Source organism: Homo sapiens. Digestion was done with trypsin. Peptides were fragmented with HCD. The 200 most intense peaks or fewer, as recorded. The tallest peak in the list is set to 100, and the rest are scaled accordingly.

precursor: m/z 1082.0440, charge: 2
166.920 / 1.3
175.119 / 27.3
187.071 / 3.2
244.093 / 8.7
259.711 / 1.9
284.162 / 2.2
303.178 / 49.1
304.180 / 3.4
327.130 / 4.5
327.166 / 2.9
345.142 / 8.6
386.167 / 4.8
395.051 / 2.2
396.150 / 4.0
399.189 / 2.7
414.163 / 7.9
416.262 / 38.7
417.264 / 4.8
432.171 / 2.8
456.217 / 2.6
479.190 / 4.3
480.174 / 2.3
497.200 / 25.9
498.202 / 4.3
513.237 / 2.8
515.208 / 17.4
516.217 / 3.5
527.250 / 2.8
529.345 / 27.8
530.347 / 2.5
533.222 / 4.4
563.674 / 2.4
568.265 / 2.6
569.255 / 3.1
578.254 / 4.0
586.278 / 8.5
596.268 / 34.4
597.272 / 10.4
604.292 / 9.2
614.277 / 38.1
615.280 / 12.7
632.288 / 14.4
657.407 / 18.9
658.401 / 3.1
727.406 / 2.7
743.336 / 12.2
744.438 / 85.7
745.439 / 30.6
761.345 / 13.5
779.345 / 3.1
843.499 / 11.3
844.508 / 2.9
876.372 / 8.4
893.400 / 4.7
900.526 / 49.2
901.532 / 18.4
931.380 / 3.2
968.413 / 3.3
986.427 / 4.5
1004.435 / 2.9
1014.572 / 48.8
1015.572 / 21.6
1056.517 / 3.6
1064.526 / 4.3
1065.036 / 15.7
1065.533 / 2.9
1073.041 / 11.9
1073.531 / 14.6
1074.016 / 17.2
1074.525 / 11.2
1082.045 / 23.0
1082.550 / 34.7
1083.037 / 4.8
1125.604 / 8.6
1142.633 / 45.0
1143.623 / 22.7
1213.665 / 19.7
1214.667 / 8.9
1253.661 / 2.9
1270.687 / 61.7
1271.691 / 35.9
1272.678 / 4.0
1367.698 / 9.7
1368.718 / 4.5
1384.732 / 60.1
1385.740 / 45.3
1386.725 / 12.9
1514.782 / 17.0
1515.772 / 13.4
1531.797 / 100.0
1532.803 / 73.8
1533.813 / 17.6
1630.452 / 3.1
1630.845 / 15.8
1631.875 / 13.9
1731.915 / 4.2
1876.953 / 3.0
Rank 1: TGEGSTVFNGAQNGVSQLIQR - secure
Modifications: none
Calculated monoisotopic mass: 2162.0716 Da
Mass error: +0.8 ppm
Cleavages seen: 17 of 20
Residues the ladder does not order: T1-G4
Assigned peaks:
  175.12 y1
  187.07 internal GE
  244.09 internal GEG
  303.18 y2
  304.18 y2+i
  327.13 b4-H2O
  345.14 b4
  414.16 b5-H2O
  416.26 y3
  417.26 y3+i
  432.17 b5
  515.21 b6-H2O
  529.35 y4
  530.35 y4+i
  533.22 b6
  604.29 a7
  614.28 b7-H2O
  615.28 b7-H2O+i
  632.29 b7
  657.41 y5
  727.41 y6-NH3
  744.44 y6
  745.44 y6+i
  761.35 b8-H2O
  843.50 y7
  844.51 y7+i
  876.37 b9-NH3
  893.40 b9
  900.53 y8
  901.53 y8+i
  1004.44 b11-NH3
  1014.57 y9
  1015.57 y9+i
  1073.04 precursor-H2O^2
  1082.05 precursor^2
  1082.55 precursor^2+i
  1125.60 y10-NH3
  1142.63 y10
  1213.67 y11
  1214.67 y11+i
  1253.66 y12-NH3
  1270.69 y12
  1271.69 y12+i
  1367.70 y13-NH3
  1384.73 y13
  1385.74 y13+i
  1514.78 y14-NH3
  1515.77 y14-NH3+i
  1531.80 y14
  1532.80 y14+i
  1533.81 y14+2i
  1731.92 y16